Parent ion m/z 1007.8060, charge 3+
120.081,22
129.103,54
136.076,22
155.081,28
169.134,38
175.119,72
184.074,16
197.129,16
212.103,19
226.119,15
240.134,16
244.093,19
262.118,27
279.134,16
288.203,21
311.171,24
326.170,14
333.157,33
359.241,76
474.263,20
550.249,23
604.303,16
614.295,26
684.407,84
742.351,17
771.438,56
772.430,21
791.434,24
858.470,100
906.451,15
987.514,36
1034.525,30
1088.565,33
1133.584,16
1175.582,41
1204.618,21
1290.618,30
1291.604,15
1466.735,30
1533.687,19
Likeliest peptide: GPGSYGIGASSPFGGPVNEDSTESSPLDAIR
Estimated probability: 0.90
Elemental formula: C129H197N35O49 | Matched intensity: 70% | Backbone bonds with an ion: 14 of 30 | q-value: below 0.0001 | Precursor neutral mass: 3020.396 Da
Matched peaks: 120.081 imm(F) | 136.076 imm(Y) | 155.081 b2 | 169.134 internal PV-CO | 175.119 y1 | 197.129 internal PV | 212.103 b3 | 244.093 internal NE | 262.118 internal FGG | 288.203 y2 | 311.171 internal PVN | 326.170 internal PLD | 359.241 y3 | 474.263 y4 | 614.295 b7-H2O | 684.407 y6 | 742.351 b9-H2O | 771.438 y7 | 858.470 y8 | 987.514 y9 | 1088.565 y10 | 1175.582 y11 | 1290.618 y12 | 1533.687 y14

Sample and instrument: Sample origin: Neurospora crassa. Sample details: strain: FGSC 2489; genotype: wild type; medium: Vogel's salts, pre-grown on 2% sucrose; treatment: D-galacturonic acid + L-rhamnose; dose: 1 mM each; time: 2 minute. Proteins were cut into peptides with trypsin. The instrument in this experiment was Q Exactive.